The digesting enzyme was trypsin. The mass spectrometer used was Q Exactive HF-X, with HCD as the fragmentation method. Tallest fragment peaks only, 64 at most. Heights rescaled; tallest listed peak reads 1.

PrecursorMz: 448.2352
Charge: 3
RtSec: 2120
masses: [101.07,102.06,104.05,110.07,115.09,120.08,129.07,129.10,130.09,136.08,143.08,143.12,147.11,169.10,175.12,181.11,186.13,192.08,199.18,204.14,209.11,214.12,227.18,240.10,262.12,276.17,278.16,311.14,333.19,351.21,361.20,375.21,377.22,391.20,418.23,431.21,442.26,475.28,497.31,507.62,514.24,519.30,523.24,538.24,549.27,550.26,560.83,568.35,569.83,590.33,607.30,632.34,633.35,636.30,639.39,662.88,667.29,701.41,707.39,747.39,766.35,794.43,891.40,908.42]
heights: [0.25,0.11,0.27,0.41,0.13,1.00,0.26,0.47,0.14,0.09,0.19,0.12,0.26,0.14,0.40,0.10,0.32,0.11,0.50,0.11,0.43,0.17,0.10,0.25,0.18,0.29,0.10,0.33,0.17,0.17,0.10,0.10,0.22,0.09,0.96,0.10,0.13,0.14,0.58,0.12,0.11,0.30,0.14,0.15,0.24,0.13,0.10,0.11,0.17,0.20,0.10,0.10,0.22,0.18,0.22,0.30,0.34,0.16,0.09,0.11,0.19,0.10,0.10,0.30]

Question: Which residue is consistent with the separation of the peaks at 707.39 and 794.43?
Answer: The separation is 87.04, consistent with serine (S) at residue mass 87.03.

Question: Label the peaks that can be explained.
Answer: 175.12 (y1), 361.20 (y2), 418.23 (y3), 549.27 (y4), 636.30 (y5), 908.42 (y8), 523.24 (y9++), 227.18 (b2), 707.39 (b7), 794.43 (b8), 891.40 (y8-NH3), 514.24 (y9-H2O++), 199.18 (a2), 104.05 (imm M), 110.07 (imm H)

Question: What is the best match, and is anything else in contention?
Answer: LIAHSANSMGWR
Confidence: 0.99

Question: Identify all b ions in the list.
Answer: b2, b7 and b8.

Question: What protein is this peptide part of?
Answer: Acyl-CoA synthetase (MX635_12765, A0AAW8RGE4, Carnobacterium divergens), residues 178 to 189 (other genes whose proteins hold it: 2).